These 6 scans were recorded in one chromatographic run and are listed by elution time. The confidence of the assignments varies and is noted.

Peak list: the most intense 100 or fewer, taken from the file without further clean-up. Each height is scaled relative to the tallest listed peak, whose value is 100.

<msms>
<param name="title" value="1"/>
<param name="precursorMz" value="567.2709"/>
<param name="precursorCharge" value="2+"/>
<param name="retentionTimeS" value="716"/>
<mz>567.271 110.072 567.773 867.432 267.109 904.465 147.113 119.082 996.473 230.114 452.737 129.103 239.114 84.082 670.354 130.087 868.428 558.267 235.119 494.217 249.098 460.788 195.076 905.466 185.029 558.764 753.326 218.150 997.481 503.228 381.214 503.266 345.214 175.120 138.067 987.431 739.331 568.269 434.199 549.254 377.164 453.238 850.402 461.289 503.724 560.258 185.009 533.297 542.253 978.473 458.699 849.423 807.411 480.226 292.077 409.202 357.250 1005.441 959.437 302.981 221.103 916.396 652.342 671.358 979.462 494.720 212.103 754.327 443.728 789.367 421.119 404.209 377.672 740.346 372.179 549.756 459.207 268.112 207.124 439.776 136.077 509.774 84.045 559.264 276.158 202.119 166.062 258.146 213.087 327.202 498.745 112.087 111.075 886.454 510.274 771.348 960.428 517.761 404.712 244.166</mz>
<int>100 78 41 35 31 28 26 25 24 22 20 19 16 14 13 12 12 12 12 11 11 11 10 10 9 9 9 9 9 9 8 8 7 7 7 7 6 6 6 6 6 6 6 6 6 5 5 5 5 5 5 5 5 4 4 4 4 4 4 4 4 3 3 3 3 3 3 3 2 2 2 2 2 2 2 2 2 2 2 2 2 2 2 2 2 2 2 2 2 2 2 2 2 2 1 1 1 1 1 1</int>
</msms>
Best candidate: HESQRDYAK (prob. 0.99)
Calculated mass: 1132.5261 Da
Source protein: Hematopoietic lineage cell-specific protein (HCLS1, P14317)
Protein positions: 184-192
Fragment ions: y1 = 147.113, y2 = 218.150, y3 = 381.214, y5 = 652.342, y7 = 867.432, y8 = 996.473, y8++ = 498.745, b2 = 267.109, b6 = 753.326, b6++ = 377.164, b7 = 916.396, b7++ = 458.699, b8 = 987.431, b8++ = 494.217, y1-H2O = 129.103, y1-NH3 = 130.087, y7-H2O = 849.423, y7-NH3 = 850.402, y8-H2O = 978.473, b2-H2O = 249.098, a2 = 239.114, a8 = 959.437, precursor-H2O++ = 558.267, precursor++ = 567.271, imm(E-H2O) = 84.045, imm(K-NH3) = 84.082, imm(H) = 110.072, imm(R-NH3) = 112.087, imm(Y) = 136.077, imm(H) iso1 = 111.075, b2 iso1 = 268.112, b8++ iso1 = 494.720, precursor-H2O++ iso1 = 558.764, precursor-H2O++ iso2 = 559.264, precursor++ iso1 = 567.773, b6 iso1 = 754.327, y7 iso1 = 868.428, y8 iso1 = 997.481
Looks chimeric with: TQPHHSTPTK/2 at m/z 567.29, with b2 = 230.114, y3 = 345.214, y5 = 533.297, y6 = 670.354, b7 = 789.367, y7 = 807.411, y8 = 904.465

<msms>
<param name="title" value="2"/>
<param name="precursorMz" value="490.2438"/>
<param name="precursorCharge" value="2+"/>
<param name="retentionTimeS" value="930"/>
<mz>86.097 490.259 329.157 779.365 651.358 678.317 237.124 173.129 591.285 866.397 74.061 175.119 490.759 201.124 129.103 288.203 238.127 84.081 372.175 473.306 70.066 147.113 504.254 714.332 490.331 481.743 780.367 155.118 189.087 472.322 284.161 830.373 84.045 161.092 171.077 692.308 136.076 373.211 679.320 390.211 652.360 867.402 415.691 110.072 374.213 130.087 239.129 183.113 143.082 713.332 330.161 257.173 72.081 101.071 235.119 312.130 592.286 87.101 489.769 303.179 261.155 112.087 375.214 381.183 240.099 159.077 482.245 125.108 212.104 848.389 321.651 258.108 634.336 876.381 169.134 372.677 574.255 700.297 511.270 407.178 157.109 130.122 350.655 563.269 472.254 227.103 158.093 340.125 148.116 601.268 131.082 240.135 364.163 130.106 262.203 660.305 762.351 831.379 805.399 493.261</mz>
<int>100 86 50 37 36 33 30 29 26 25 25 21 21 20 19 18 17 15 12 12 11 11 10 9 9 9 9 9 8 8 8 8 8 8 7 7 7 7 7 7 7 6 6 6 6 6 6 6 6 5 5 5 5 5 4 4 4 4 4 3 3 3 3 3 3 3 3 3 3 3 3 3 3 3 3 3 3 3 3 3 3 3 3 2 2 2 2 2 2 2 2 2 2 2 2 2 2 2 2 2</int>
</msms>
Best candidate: LSTSSNSQR (prob. 0.99)
Calculated mass: 978.4730 Da
Source protein: E3 ubiquitin-protein ligase RNF213 (RNF213, Q63HN8)
Protein positions: 1199-1207
Fragment ions: y1 = 175.119, y2 = 303.179, y3 = 390.211, y4 = 504.254, y5 = 591.285, y6 = 678.317, y7 = 779.365, y8 = 866.397, b2 = 201.124, y1-H2O = 157.109, y1-NH3 = 158.093, y5-NH3 = 574.255, y6-H2O = 660.305, y7-H2O++ = 381.183, y8-H2O = 848.389, b2-H2O = 183.113, b3-H2O = 284.161, a2 = 173.129, internal ST-CO = 161.092, internal ST-H2O = 171.077, internal ST = 189.087, imm(T) = 74.061, imm(Q-NH3) = 84.045, imm(L/I) = 86.097, imm(Q) = 101.071, imm(R-NH3) = 112.087, imm(L/I) iso1 = 87.101, y5 iso1 = 592.286, y6 iso1 = 679.320, y7 iso1 = 780.367, y8 iso1 = 867.402

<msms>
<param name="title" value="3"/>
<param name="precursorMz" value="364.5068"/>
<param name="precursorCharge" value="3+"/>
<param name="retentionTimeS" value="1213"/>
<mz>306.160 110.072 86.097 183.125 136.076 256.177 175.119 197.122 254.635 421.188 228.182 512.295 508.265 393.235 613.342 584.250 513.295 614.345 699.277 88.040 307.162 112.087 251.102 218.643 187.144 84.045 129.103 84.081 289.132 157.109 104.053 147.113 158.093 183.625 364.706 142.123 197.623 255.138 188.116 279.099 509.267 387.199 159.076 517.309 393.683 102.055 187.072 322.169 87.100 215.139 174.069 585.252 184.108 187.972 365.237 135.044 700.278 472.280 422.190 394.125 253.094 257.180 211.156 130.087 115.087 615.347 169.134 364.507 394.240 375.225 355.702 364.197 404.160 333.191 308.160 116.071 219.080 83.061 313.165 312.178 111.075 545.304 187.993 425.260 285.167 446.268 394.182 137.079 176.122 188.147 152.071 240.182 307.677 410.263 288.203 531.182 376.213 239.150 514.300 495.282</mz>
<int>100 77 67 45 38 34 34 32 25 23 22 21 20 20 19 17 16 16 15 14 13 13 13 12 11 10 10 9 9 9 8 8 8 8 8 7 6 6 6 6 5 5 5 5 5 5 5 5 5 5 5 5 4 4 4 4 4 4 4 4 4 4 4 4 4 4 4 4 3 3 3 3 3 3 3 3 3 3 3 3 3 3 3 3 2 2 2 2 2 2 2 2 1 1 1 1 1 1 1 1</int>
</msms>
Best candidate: RVHDYDMR (prob. 0.99)
Calculated mass: 1090.4978 Da
Source protein: YTH domain-containing protein 1 (YTHDC1, Q96MU7)
Protein positions: 652-659
Fragment ions: y1 = 175.119, y2 = 306.160, y3 = 421.188, y4 = 584.250, y5 = 699.277, b2 = 256.177, b3 = 393.235, b3++ = 197.122, b4 = 508.265, b4++ = 254.635, b6++ = 393.683, y1-H2O = 157.109, y1-NH3 = 158.093, y2-NH3 = 289.132, y3-NH3 = 404.160, b2-NH3 = 239.150, b3-H2O = 375.225, b3-NH3 = 376.213, b3-H2O++ = 188.116, a2 = 228.182, precursor+++ = 364.507, internal DY-CO = 251.102, internal HD = 253.094, internal DY = 279.099, internal DYD = 394.125, internal HDYD = 531.182, imm(D) = 88.040, imm(M) = 104.053, imm(H) = 110.072, imm(R-NH3) = 112.087, imm(Y) = 136.076, imm(H) iso1 = 111.075, imm(Y) iso1 = 137.079, y1 iso1 = 176.122, b3++ iso1 = 197.623, b4++ iso1 = 255.138, b2 iso1 = 257.180, y2 iso1 = 307.162, b6++ iso1 = 394.182, y3 iso1 = 422.190, b4 iso1 = 509.267, y4 iso1 = 585.252, y5 iso1 = 700.278

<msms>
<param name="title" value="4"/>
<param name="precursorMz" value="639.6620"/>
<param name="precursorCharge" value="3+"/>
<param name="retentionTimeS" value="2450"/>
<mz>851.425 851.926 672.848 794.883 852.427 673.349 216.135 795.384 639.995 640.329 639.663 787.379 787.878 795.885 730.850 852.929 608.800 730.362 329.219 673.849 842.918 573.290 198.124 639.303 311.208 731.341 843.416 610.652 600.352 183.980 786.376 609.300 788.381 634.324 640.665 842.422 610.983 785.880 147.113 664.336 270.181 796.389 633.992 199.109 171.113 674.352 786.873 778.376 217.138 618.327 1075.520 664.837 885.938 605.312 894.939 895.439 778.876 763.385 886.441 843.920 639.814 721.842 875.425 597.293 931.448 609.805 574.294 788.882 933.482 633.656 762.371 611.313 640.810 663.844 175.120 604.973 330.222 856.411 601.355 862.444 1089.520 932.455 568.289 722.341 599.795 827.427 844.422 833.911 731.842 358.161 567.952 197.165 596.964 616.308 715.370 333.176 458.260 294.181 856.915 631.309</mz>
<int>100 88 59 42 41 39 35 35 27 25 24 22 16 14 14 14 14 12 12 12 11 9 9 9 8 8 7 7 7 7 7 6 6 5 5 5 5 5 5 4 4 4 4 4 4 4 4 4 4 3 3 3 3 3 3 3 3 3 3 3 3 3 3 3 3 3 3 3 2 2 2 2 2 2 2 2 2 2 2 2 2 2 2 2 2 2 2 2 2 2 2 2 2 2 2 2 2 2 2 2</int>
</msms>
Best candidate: SKIEDIRAEQEREGEK (prob. 0.99)
Calculated mass: 1915.9599 Da
Source protein: Interferon-induced GTP-binding protein Mx1 (MX1, P20591)
Protein positions: 504-519
Fragment ions: y1 = 147.113, y3 = 333.176, y5 = 618.327, y7 = 875.425, y10++ = 616.308, y11++ = 672.848, y12++ = 730.362, y13++ = 794.883, y14++ = 851.425, y14+++ = 567.952, y15+++ = 610.652, b2 = 216.135, b3 = 329.219, b4 = 458.260, b5 = 573.290, b15++ = 885.938, y11-H2O++ = 663.844, y11-NH3++ = 664.336, y12-NH3++ = 721.842, y13-H2O++ = 785.880, y13-NH3++ = 786.376, y14-H2O++ = 842.422, y14-NH3++ = 842.918, b2-H2O = 198.124, b2-NH3 = 199.109, b3-H2O = 311.208, precursor-H2O+++ = 633.656, precursor-NH3+++ = 633.992, precursor+++ = 639.663, internal IED = 358.161, b2 iso1 = 217.138, b3 iso1 = 330.222, y14+++ iso1 = 568.289, b5 iso1 = 574.294, y15+++ iso1 = 610.983, y15+++ iso2 = 611.313, precursor-NH3+++ iso1 = 634.324, precursor+++ iso1 = 639.995, precursor+++ iso2 = 640.329, precursor+++ iso3 = 640.665, y11-NH3++ iso1 = 664.837, y11++ iso1 = 673.349, y11++ iso2 = 673.849, y11++ iso3 = 674.352, y12-NH3++ iso1 = 722.341, y13-NH3++ iso1 = 786.873, y13++ iso1 = 795.384, y13++ iso2 = 795.885, y13++ iso3 = 796.389, y14-NH3++ iso1 = 843.416, y14-NH3++ iso2 = 843.920, y14-NH3++ iso3 = 844.422, y14++ iso1 = 851.926, y14++ iso2 = 852.427, y14++ iso3 = 852.929, b15++ iso1 = 886.441

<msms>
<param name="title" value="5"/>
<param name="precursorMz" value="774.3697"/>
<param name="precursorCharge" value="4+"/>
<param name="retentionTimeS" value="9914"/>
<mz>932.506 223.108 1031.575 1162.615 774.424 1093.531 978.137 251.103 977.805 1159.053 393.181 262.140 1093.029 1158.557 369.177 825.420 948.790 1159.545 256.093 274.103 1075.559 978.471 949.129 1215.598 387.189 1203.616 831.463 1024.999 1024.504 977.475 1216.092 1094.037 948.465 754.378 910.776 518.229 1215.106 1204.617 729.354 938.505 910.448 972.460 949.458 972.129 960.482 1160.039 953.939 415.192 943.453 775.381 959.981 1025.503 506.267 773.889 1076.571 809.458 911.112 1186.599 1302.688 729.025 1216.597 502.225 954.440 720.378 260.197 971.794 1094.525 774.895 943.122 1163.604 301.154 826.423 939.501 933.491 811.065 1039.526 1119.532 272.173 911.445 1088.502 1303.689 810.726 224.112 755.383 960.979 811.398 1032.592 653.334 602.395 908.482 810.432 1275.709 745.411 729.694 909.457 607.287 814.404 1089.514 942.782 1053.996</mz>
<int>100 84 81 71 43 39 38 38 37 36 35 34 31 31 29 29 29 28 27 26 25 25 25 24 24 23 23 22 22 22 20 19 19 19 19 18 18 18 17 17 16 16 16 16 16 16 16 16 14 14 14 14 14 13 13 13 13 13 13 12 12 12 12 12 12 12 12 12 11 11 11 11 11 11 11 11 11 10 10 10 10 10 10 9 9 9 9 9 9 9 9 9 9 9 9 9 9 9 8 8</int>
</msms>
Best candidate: YSNSNVIMHETSQYHVQHLATFIMDK at M+1 (prob. 0.80); alternatively something else (prob. 0.20)
Fragment ions: y2 = 262.140, y3 = 393.181, y4 = 506.267, y5 = 653.334, y6 = 754.378, y7 = 825.420, y8 = 938.505, y9 = 1075.559, y10 = 1203.616, y11 = 1302.688, y12++ = 720.378, y15++ = 909.457, y16++ = 959.981, y17++ = 1024.504, y18++ = 1093.029, y18+++ = 729.025, y19++ = 1158.557, y20++ = 1215.106, y23+++ = 910.448, y24+++ = 948.465, y25+++ = 977.475, b2 = 251.103, y6-NH3++ = 369.177, y10-NH3 = 1186.599, a2 = 223.108, internal SNV = 301.154, internal NSNV = 415.192, a2 iso1 = 224.112, y18+++ iso1 = 729.354, y18+++ iso2 = 729.694, y6 iso1 = 755.383, y7 iso1 = 826.423, y23+++ iso1 = 910.776, y23+++ iso2 = 911.112, y23+++ iso3 = 911.445, y8 iso1 = 939.501, y16++ iso1 = 960.482, y16++ iso2 = 960.979, y25+++ iso1 = 977.805, y25+++ iso2 = 978.137, y25+++ iso3 = 978.471, y17++ iso1 = 1024.999, y17++ iso2 = 1025.503, y9 iso1 = 1076.571, y18++ iso1 = 1093.531, y18++ iso2 = 1094.037, y19++ iso1 = 1159.053, y19++ iso2 = 1159.545, y19++ iso3 = 1160.039, y10 iso1 = 1204.617, y20++ iso1 = 1215.598, y20++ iso2 = 1216.092, y20++ iso3 = 1216.597, y11 iso1 = 1303.689

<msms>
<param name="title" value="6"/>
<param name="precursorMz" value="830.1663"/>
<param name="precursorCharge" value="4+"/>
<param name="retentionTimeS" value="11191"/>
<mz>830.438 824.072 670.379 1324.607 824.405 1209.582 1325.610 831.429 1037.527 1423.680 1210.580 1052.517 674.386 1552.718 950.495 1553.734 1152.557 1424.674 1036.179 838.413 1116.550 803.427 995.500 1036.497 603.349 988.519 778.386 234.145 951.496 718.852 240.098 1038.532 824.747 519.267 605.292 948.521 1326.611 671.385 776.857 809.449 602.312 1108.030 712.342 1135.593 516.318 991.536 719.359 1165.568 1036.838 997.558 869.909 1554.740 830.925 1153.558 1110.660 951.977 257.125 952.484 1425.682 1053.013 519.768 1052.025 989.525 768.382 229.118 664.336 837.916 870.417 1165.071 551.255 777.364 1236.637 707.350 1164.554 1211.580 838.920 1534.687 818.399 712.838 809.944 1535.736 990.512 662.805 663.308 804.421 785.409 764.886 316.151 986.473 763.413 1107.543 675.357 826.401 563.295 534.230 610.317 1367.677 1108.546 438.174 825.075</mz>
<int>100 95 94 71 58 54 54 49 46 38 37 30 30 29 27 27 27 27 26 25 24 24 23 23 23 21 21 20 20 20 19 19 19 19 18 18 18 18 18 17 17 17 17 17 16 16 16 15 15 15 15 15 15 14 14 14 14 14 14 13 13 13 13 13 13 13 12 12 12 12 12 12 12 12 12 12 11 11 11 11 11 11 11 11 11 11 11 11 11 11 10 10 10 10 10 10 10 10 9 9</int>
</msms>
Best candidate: LVSQTGPVHAPIFTMSVEVDGN(deam)SFEASGPSKK (prob. 0.99)
Calculated mass: 3316.6286 Da
Source protein: Interleukin enhancer-binding factor 3 (ILF3, Q12906)
Protein positions: 420-451
Fragment ions: y5 = 516.318, y6 = 603.349, y7 = 674.386, y8 = 803.427, y9 = 950.495, y10 = 1037.527, y10++ = 519.267, y11 = 1152.557, y12 = 1209.582, y12++ = 605.292, y13 = 1324.607, y13++ = 662.805, y14 = 1423.680, y14++ = 712.342, y15 = 1552.718, y15++ = 776.857, y16++ = 826.401, y16+++ = 551.255, y17++ = 869.909, y22++ = 1164.554, y8-H2O = 785.409, y15-H2O = 1534.687, b19-H2O++ = 988.519, internal SVE = 316.151, y10++ iso1 = 519.768, y13++ iso1 = 663.308, y14++ iso1 = 712.838, y15++ iso1 = 777.364, y17++ iso1 = 870.417, y9 iso1 = 951.496, y10 iso1 = 1038.532, y11 iso1 = 1153.558, y12 iso1 = 1210.580, y12 iso2 = 1211.580, y13 iso1 = 1325.610, y13 iso2 = 1326.611, y14 iso1 = 1424.674, y14 iso2 = 1425.682, y15 iso1 = 1553.734, y15 iso2 = 1554.740

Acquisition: The sample was sourced from Homo sapiens. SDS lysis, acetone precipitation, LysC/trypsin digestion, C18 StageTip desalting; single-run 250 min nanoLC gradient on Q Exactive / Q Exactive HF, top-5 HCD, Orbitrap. Experimental condition: material: high-grade serous ovarian tumour tissue; clinical group: high-grade serous ovarian cancer. The proteins had been digested by trypsin. Fragmentation technique: HCD.